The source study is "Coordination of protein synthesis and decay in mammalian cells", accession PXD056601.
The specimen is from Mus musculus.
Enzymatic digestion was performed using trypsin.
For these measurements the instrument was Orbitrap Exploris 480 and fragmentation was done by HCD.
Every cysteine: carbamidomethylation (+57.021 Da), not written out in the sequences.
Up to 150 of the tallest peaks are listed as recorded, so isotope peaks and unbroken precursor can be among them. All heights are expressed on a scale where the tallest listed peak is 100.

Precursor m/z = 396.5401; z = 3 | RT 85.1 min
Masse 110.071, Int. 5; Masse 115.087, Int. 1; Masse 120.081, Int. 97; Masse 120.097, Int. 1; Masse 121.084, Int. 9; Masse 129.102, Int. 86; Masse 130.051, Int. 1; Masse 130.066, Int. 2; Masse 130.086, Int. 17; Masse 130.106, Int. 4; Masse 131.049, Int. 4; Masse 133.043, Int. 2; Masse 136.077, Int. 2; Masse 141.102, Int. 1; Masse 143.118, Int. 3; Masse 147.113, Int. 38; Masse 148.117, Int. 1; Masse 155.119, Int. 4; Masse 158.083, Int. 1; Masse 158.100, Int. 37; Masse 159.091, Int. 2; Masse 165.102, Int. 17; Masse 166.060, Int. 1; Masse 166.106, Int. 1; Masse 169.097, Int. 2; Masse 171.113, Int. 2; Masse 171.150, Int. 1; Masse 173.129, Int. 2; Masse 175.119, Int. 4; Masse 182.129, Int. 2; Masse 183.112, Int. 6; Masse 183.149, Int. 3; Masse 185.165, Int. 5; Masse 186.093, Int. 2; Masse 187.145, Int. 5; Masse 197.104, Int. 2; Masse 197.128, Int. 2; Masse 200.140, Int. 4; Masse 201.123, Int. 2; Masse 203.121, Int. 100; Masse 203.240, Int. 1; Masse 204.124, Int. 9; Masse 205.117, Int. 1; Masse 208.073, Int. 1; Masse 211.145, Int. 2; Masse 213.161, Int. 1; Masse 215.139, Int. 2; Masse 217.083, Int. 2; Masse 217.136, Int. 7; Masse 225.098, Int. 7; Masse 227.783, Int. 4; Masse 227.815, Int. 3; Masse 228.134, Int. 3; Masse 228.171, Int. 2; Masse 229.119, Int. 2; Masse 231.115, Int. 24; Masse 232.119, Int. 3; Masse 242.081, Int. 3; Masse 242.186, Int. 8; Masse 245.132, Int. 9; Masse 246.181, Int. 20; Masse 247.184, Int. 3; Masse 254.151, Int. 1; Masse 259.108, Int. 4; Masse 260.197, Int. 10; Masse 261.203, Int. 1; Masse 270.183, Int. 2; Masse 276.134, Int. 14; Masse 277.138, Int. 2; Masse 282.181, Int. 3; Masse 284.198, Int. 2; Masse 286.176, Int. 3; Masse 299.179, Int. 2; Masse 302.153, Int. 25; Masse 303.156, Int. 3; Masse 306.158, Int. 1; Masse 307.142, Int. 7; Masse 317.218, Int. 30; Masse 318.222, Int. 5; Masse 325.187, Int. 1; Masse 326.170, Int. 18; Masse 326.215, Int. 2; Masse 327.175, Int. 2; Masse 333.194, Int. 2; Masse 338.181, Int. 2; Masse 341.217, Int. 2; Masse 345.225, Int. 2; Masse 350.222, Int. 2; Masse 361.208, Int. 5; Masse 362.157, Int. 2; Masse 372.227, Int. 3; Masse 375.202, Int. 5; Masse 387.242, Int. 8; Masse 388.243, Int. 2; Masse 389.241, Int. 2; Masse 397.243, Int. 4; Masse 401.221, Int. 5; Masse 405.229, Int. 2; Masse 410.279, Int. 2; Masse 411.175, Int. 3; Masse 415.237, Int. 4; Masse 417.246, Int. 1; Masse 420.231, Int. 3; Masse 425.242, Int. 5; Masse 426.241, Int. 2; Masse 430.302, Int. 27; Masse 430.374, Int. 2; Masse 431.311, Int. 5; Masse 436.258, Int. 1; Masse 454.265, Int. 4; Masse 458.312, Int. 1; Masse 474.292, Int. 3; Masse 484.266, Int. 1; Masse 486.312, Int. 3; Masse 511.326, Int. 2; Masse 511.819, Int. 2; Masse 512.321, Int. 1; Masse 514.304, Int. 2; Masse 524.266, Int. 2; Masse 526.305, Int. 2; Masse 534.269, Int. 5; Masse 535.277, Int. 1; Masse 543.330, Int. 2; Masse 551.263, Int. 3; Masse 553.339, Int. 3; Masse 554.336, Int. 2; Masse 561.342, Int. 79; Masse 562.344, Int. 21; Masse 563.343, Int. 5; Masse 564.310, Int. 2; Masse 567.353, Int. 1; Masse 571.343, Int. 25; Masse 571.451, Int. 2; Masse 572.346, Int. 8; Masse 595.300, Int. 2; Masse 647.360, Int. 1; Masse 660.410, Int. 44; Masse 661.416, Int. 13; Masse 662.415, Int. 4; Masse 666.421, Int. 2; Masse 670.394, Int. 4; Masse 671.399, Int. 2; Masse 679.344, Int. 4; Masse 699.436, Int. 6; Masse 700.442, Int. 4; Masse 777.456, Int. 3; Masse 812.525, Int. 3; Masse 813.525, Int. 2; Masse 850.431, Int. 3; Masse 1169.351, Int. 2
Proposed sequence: LSHWLMLCK
How sure: 0.90
Theoretical neutral mass: 1186.5991 Da
Bond coverage: 7 of 8
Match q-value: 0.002
Source protein: HEAT repeat-containing protein 5B (Heatr5b, Q8C547)
Taxon: Mus musculus
Observed mass: 1186.598 Da
Peaks accounted for:
110.071  imm. H
129.102  y1-H2O
130.086  y1-NH3
133.043  imm. C(cam)
147.113  y1
148.117  y1 iso1
159.091  imm. W
173.129  a2
183.112  b2-H2O
201.123  b2
276.134  y4 2+
307.142  y2
338.181  b3
420.231  y3
524.266  b4
551.263  y4
850.431  y6
Likely co-fragmented peptide: MVMLGLK/2 at m/z 396.23, with b2 231.115, y2 260.197, y3 317.218, b3 362.157, y4 430.302, y5 561.342, y6 660.410